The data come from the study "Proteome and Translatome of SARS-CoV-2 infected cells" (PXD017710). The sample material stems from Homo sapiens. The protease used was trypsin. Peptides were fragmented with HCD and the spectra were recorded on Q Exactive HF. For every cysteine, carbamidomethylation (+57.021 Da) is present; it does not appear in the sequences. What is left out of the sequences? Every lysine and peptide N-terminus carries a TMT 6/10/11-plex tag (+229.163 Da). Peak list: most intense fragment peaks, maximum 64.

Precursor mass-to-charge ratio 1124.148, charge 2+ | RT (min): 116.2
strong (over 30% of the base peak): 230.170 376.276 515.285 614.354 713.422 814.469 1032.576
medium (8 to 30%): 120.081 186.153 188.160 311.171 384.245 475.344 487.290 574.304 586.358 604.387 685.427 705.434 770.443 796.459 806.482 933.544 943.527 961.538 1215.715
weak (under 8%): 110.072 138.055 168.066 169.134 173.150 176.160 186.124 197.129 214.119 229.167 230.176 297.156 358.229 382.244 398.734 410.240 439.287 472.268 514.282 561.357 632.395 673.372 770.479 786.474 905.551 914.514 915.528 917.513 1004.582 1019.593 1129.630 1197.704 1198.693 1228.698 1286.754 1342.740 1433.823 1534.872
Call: PGMVVTFAPVNVTTEVK
How sure: 99%
Modifications: only the fixed ones; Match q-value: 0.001; Observed mass: 2246.281 Da; Order not fixed by the main ion series: P1-G2
Peak annotations: immonium F (120.081) | int(PV-CO) (169.134) | int(VN-CO) (186.124) | int(PV) (197.129) | int(VN) (214.119) | cleaved tag (230.170) | int(PVN) (311.171) | y1 (376.276) | b2 (384.245) | int(PVNV) (410.240) | y2 (475.344) | a3 (487.290) | b3 (515.285) | a4 (586.358) | y3 (604.387) | b4 (614.354) | a5 (685.427) | y4 (705.434) | b5 (713.422) | a6 (786.474) | b6-H2O (796.459) | y5 (806.482) | b6 (814.469) | y6 (905.551) | a7 (933.544) | b7-H2O (943.527) | b7 (961.538) | a8 (1004.582) | y7 (1019.593) | b8 (1032.576) | b9 (1129.630) | y9-H2O (1197.704) | y9-NH3 (1198.693) | y9 (1215.715) | b10 (1228.698) | y10 (1286.754) | b11 (1342.740) | y11 (1433.823) | y12 (1534.872)